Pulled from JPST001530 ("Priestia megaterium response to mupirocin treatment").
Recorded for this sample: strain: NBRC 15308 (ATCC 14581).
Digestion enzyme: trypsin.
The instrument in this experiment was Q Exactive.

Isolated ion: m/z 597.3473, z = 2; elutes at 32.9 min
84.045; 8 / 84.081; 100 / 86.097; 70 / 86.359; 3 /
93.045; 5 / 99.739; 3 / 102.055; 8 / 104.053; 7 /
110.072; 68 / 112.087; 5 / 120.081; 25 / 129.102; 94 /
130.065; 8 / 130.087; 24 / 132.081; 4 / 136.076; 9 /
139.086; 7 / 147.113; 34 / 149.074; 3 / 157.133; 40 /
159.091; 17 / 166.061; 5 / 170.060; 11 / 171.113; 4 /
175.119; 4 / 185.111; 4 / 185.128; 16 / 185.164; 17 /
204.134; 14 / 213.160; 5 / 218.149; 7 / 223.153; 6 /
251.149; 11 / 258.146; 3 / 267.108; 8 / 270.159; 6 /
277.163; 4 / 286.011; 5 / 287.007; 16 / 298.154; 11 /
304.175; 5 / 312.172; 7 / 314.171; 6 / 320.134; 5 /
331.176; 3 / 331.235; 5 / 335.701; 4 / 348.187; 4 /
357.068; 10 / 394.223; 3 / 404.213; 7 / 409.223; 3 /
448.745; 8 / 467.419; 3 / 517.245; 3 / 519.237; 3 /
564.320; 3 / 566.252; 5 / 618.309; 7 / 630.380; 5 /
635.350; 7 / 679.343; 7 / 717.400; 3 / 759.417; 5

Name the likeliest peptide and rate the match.
1. AILHEAVEIAK (confidence 0.99)

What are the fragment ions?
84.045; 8 [Imm-E-H2O] / 84.081; 100 [Imm-K-NH3] / 86.097; 70 [Imm-L/I] / 86.359; 3 [unknown] /
93.045; 5 [unknown] / 99.739; 3 [unknown] / 102.055; 8 [Imm-E] / 104.053; 7 [unknown] /
110.072; 68 [Imm-H] / 112.087; 5 [unknown] / 120.081; 25 [unknown] / 129.102; 94 [y1-H2O] /
130.065; 8 [unknown] / 130.087; 24 [y1-NH3] / 132.081; 4 [unknown] / 136.076; 9 [unknown] /
139.086; 7 [unknown] / 147.113; 34 [y1] / 149.074; 3 [unknown] / 157.133; 40 [a2] /
159.091; 17 [unknown] / 166.061; 5 [unknown] / 170.060; 11 [unknown] / 171.113; 4 [unknown] /
175.119; 4 [unknown] / 185.111; 4 [unknown] / 185.128; 16 [b2] / 185.164; 17 [unknown] /
204.134; 14 [unknown] / 213.160; 5 [unknown] / 218.149; 7 [y2] / 223.153; 6 [unknown] /
251.149; 11 [unknown] / 258.146; 3 [unknown] / 267.108; 8 [unknown] / 270.159; 6 [unknown] /
277.163; 4 [unknown] / 286.011; 5 [unknown] / 287.007; 16 [unknown] / 298.154; 11 [unknown] /
304.175; 5 [unknown] / 312.172; 7 [unknown] / 314.171; 6 [internal-EIA] / 320.134; 5 [unknown] /
331.176; 3 [unknown] / 331.235; 5 [y3] / 335.701; 4 [unknown] / 348.187; 4 [unknown] /
357.068; 10 [unknown] / 394.223; 3 [unknown] / 404.213; 7 [unknown] / 409.223; 3 [unknown] /
448.745; 8 [y8²⁺] / 467.419; 3 [unknown] / 517.245; 3 [unknown] / 519.237; 3 [unknown] /
564.320; 3 [unknown] / 566.252; 5 [unknown] / 618.309; 7 [unknown] / 630.380; 5 [y6] /
635.350; 7 [b6] / 679.343; 7 [unknown] / 717.400; 3 [unknown] / 759.417; 5 [y7]